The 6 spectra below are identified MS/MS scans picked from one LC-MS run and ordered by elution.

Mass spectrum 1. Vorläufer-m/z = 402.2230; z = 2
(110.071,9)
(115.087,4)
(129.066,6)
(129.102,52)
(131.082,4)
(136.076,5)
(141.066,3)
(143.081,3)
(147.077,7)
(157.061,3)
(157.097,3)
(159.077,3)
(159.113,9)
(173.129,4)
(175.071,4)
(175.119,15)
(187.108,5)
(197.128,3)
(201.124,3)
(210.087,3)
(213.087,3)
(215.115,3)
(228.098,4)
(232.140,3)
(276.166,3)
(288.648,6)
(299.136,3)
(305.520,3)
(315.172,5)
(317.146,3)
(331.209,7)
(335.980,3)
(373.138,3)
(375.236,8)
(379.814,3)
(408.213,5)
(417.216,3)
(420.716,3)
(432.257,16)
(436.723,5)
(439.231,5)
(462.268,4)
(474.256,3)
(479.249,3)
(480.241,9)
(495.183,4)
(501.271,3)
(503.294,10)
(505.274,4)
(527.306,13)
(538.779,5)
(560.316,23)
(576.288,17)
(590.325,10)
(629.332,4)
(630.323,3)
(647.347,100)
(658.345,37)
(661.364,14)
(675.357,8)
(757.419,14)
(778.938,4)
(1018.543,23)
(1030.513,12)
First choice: GVSGATVGR [99%]
Bond coverage: 7 of 8
Marked peaks: [(175.12, "y1"), (232.14, "y2"), (331.21, "y3"), (432.26, "y4"), (503.29, "y5"), (560.32, "y6"), (647.35, "y7"), (157.10, "b2"), (215.12, "y2-17"), (630.32, "y7-17"), (315.17, "y7-18(2+)"), (129.10, "a2"), (129.07, "internal GA"), (159.11, "internal VS-28"), (173.13, "internal TV-28"), (187.11, "internal VS"), (201.12, "internal TV"), (317.15, "internal SGAT")]
Further peaks fit a co-eluting peptide: SSASDVMSHKR (3+), giving b2 175.07, y4 527.31, y5 658.35, y6 757.42, y9 1030.51

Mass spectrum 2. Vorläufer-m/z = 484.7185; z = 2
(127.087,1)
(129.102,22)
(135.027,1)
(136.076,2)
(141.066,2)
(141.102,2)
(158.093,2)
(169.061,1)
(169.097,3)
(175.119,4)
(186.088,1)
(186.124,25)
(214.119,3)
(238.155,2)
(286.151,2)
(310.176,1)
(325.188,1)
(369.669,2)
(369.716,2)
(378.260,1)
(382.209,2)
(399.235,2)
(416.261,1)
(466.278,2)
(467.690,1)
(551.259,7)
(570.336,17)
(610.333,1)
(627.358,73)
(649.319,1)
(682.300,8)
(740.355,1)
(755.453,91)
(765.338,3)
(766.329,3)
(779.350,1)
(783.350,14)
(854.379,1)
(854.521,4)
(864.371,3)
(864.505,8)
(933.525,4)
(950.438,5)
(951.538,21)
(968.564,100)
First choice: NATMCATTR [90%]
Bond coverage: 5 of 8
Marked peaks: [(175.12, "y1"), (551.26, "y5"), (682.30, "y6"), (783.35, "y7"), (854.38, "y8"), (186.09, "b2"), (765.34, "y7-18"), (766.33, "y7-17"), (169.06, "b2-17"), (158.09, "a2")]
Further peaks fit a co-eluting peptide: NVKGPGLQR (2+), giving b2 214.12, b4 399.24, y3 416.26, y5 570.34, y6 627.36, y7 755.45, y8 854.52

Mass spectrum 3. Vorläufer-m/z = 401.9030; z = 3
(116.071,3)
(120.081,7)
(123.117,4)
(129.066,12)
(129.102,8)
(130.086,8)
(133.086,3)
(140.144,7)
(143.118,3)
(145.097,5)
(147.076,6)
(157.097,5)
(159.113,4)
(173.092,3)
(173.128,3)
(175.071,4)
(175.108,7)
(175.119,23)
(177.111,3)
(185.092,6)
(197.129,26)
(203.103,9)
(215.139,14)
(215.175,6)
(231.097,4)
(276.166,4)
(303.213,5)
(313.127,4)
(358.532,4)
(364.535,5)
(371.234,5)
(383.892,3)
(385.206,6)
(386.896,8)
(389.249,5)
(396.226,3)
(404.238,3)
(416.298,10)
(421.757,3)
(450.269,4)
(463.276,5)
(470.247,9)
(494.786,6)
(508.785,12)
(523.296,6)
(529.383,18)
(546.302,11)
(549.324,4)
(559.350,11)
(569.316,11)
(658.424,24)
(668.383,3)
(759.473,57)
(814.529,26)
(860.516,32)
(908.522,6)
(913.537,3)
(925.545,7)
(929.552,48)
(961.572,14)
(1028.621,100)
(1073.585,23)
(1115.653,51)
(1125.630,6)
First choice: EITTTEIIKR [99%]
Bond coverage: 8 of 9
Marked peaks: [(175.12, "y1"), (303.21, "y2"), (416.30, "y3"), (529.38, "y4"), (658.42, "y5"), (759.47, "y6"), (860.52, "y7"), (961.57, "y8"), (371.23, "y6-18(2+)"), (421.76, "y7-18(2+)"), (215.14, "a2"), (396.23, "prec-17(3+)")]
Further peaks fit a co-eluting peptide: SSVDRVGLITR (3+), giving b2 175.07, y2 276.17, y3 389.25, y7 814.53, y8 929.55, y9 1028.62, y10 1115.65

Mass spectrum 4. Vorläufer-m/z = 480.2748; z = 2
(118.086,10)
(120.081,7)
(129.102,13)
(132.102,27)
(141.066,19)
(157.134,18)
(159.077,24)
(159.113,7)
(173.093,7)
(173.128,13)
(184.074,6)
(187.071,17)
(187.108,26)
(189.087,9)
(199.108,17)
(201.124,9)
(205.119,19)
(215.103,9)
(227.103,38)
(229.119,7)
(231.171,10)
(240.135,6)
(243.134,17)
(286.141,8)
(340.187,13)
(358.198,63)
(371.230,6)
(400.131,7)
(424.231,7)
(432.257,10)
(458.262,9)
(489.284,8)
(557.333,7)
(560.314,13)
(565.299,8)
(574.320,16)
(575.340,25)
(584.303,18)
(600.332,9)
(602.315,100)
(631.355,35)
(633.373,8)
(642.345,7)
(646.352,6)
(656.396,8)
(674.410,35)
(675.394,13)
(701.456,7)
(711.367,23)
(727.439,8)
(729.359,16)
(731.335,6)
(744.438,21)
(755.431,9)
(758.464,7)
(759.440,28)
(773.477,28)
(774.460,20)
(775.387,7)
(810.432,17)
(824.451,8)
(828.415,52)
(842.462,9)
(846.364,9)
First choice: GEVVKELSV [99%]
Bond coverage: 6 of 8
Marked peaks: [(118.09, "y1"), (205.12, "y2"), (575.34, "y5"), (674.41, "y6"), (773.48, "y7"), (187.07, "b2"), (286.14, "b3"), (642.35, "b6"), (755.43, "b7"), (842.46, "b8"), (187.11, "y2-18"), (557.33, "y5-18"), (656.40, "y6-18"), (824.45, "b8-18"), (159.08, "a2"), (727.44, "a7"), (371.23, "internal KEL"), (458.26, "internal KELS")]

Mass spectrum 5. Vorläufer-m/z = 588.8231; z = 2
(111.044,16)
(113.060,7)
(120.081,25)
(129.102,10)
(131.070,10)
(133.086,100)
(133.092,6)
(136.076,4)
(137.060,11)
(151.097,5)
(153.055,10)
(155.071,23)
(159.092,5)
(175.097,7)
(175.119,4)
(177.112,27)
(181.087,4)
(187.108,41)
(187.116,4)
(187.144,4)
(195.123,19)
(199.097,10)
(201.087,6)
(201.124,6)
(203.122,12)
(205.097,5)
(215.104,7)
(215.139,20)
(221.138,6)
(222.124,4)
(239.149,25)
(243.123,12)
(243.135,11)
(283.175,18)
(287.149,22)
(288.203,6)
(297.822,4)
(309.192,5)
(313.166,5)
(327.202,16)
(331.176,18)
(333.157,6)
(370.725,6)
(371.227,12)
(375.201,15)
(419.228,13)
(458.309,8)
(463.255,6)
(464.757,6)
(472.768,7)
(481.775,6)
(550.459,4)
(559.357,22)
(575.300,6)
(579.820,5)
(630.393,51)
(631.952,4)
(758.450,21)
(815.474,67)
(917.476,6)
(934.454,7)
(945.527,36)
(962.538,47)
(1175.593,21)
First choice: DVFGQATAVLR [99%]
Bond coverage: 8 of 10
Marked peaks: [(175.12, "y1"), (288.20, "y2"), (458.31, "y4"), (559.36, "y5"), (630.39, "y6"), (758.45, "y7"), (815.47, "y8"), (962.54, "y9"), (481.78, "y9(2+)"), (215.10, "b2"), (370.73, "y7-18(2+)"), (472.77, "y9-18(2+)"), (187.11, "a2"), (579.82, "prec-18(2+)"), (333.16, "internal FGQ"), (120.08, "imm(F)")]

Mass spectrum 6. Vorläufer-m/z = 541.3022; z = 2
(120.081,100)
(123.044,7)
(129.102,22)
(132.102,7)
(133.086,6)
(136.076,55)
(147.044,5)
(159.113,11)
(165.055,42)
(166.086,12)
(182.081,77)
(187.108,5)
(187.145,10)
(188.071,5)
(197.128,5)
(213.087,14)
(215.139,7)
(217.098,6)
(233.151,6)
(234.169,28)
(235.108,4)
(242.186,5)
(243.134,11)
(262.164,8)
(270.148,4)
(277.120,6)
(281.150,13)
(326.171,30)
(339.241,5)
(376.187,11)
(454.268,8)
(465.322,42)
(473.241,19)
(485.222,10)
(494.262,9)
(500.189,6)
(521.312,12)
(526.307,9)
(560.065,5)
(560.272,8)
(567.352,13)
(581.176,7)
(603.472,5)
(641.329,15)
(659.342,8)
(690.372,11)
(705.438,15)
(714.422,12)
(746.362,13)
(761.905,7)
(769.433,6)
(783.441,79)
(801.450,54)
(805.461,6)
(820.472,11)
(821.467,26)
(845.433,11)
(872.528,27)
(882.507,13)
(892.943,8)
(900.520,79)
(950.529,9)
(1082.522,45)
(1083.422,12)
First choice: KLPDIFSVY [99%]
Bond coverage: 7 of 8
Marked peaks: [(182.08, "y1"), (281.15, "y2"), (242.19, "b2"), (339.24, "b3"), (454.27, "b4"), (567.35, "b5"), (714.42, "b6"), (801.45, "b7"), (900.52, "b8"), (783.44, "b7-18"), (882.51, "b8-18"), (872.53, "a8"), (159.11, "internal SV-28"), (187.11, "internal SV"), (213.09, "internal PD"), (217.10, "internal FS-18"), (235.11, "internal FS"), (326.17, "internal LPD"), (376.19, "internal DIF"), (473.24, "internal PDIF"), (560.27, "internal PDIFS"), (659.34, "internal PDIFSV"), (120.08, "imm(F)"), (136.08, "imm(Y)")]

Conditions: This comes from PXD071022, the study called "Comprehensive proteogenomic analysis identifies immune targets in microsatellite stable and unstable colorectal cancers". The specimen is from Homo sapiens. Experimental condition: material: primary tumor tissue (colon); clinical group: colorectal adenocarcinoma; extract: HLA class I peptides (W6/32 immunoprecipitation). Proteolytic digestion was not part of the sample preparation. Recorded on Orbitrap Ascend.